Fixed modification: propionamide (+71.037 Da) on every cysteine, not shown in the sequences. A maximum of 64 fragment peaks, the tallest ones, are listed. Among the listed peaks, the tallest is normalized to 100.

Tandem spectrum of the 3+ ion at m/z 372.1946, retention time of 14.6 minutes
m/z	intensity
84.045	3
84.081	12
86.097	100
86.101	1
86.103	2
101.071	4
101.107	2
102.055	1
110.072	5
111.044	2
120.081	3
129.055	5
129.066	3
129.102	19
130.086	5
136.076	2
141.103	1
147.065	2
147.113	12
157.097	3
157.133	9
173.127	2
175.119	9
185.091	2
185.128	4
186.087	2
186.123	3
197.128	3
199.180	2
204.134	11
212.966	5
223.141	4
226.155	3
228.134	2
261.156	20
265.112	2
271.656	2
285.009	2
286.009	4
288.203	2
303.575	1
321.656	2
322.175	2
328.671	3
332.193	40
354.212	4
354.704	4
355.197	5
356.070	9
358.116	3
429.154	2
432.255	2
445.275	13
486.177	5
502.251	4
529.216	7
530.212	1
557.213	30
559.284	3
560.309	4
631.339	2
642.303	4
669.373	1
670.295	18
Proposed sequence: M[+15.9949]GH[+15.9949]AGAIIAGGK
Conf.: moderate
Observed mass: 1113.562 Da
Ion assignments:
imm. K-17 84.081
imm. L/I 86.097
int AG-28 101.071
imm. K 101.107
imm. H 110.072
int AG 129.066
y1-18 129.102
y1-17 130.086
y1 147.113
int AI-28 157.133
int AI 185.128
int AGG 186.087
y2-18 186.123
y2 204.134
y5^2+ 223.141
y3 261.156
y4 332.193
b3 358.116
b4 429.154
y5 445.275
b5 486.177
a6 529.216
b6 557.213
a7 642.303
b7 670.295

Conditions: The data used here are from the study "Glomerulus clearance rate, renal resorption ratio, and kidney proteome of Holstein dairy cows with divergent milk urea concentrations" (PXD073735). Biological source: Bos taurus. Experimental condition: strain: German Holstein; material: kidney cortex and medulla; medium: total mixed ration, 15% crude protein. Cleaved with trypsin. Spectra from Q Exactive HF.